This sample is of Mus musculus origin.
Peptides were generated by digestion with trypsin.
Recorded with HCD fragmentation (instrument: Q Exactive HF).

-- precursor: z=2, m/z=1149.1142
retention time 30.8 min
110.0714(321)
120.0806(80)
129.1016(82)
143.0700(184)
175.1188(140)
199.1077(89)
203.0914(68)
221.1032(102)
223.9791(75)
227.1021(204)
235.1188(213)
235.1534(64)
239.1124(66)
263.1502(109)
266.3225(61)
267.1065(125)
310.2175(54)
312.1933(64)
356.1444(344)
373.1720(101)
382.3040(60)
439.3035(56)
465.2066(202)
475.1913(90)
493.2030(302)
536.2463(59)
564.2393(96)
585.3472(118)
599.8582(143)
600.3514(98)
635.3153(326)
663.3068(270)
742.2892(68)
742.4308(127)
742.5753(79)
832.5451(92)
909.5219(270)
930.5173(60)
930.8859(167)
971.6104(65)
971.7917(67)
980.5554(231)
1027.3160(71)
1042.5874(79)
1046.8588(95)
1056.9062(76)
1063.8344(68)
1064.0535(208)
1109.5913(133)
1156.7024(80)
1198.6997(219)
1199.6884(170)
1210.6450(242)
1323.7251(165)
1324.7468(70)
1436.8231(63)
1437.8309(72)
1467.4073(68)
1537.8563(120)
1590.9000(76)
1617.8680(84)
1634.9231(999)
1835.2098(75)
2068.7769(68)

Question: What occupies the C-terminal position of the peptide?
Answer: That is arginine (R).

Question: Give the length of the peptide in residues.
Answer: Length: 21 residues.

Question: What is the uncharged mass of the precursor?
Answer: Taking the proton mass 1.00728 off the m/z and then multiplying by 2 gives 2296.214 Da.

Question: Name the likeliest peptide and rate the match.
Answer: VAPEEHPTLLTEAPLNPKANR, probability 99%

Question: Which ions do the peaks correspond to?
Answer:
Imm-H	110.0714
y1	175.1188
int(PEE)	356.1444
int(EHPT)	465.2066
int(PEEH)	493.2030
y5	585.3472
a6	635.3153
b6	663.3068
y8	909.5219
y9	980.5554
y19(2+)	1064.0535
y10	1109.5913
y11	1210.6450
y12	1323.7251
y13	1436.8231
y13 iso1	1437.8309
y14	1537.8563
y15-NH3	1617.8680
y15	1634.9231

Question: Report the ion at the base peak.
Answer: That's y15 at m/z 1634.9231, in other words the last 15 residues (PTLLTEAPLNPKANR), charge 1+.